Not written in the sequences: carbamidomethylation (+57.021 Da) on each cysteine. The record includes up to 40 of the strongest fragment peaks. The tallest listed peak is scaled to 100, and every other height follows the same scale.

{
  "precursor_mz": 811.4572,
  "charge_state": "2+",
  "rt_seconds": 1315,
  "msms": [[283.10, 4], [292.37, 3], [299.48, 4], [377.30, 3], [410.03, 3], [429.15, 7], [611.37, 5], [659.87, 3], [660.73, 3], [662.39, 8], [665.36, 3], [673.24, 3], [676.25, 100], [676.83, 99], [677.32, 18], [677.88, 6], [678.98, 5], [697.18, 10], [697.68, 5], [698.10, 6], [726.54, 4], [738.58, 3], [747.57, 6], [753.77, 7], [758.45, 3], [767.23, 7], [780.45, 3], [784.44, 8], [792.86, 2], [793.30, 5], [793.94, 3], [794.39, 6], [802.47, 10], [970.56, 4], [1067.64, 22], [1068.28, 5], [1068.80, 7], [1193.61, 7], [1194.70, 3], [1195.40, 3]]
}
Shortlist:
  VAQGAKPGEGGQLPGKK, firm
Monoisotopic mass: 1620.8948 Da | Explained intensity: 17% | Bonds covered: 6 of 16 | Precursor neutral mass: 1620.900 Da
Fragment ions:
* 429.15 = y4
* 662.39 = y14^2
* 726.54 = y15^2
* 784.44 = y8
* 802.47 = precursor-H2O^2
* 970.56 = y10
* 1067.64 = y11
* 1193.61 = b13
* 1194.70 = b13 iso1

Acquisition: Sample organism: Arabidopsis thaliana. Seedlings grown 12 days on Cu-sufficient or Cu-deficient plates; TST-AGO1 complexes purified on Strep-Tactin XT; short SDS-PAGE, in-gel trypsin digestion, C18 desalting; nanoLC C18 60 min gradient, Orbitrap Fusion positive DDA Top50 with CID ion-trap MS/MS. The proteins had been digested by trypsin. Mass spectrometer: Orbitrap Fusion. Fragmentation method: CID. The fragment scans are low resolution (about ±0.5 m/z).